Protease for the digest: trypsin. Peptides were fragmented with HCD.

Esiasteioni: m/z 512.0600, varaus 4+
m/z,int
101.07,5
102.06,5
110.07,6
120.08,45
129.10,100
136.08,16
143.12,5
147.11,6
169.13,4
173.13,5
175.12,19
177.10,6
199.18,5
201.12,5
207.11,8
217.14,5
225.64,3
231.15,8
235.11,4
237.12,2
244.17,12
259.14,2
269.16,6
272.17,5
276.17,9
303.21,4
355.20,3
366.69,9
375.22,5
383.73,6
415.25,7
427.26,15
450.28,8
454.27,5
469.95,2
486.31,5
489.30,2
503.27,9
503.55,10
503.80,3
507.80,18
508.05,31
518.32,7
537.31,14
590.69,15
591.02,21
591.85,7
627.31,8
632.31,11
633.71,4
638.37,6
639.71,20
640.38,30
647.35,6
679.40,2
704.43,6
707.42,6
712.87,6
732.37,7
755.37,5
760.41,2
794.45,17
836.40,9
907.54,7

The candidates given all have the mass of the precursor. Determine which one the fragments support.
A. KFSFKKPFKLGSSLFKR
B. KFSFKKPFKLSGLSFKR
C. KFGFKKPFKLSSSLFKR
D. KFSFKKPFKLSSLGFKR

Candidate B.

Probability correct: 99%
Fragment annotation: {"120.08": "immonium F", "173.13": "internal LS-CO", "175.12": "y1", "201.12": "internal LS", "207.11": "internal FS-CO", "225.64": "y3++", "235.11": "internal FS", "259.14": "b2-NH3", "269.16": "y4++", "276.17": "b2", "303.21": "y2", "375.22": "b6-NH3++", "383.73": "b6++", "427.26": "y11+++", "450.28": "y3", "454.27": "y8++", "469.95": "y12+++", "486.31": "internal PFKL", "507.80": "parent-NH3++++", "508.05": "parent-NH3++++ M+1", "518.32": "y9++", "537.31": "y4", "590.69": "y15+++", "591.02": "y15+++ M+1", "591.85": "y10++", "638.37": "b5", "639.71": "y16+++", "640.38": "y11++", "704.43": "y12++", "707.42": "y6", "794.45": "y7", "907.54": "y8"}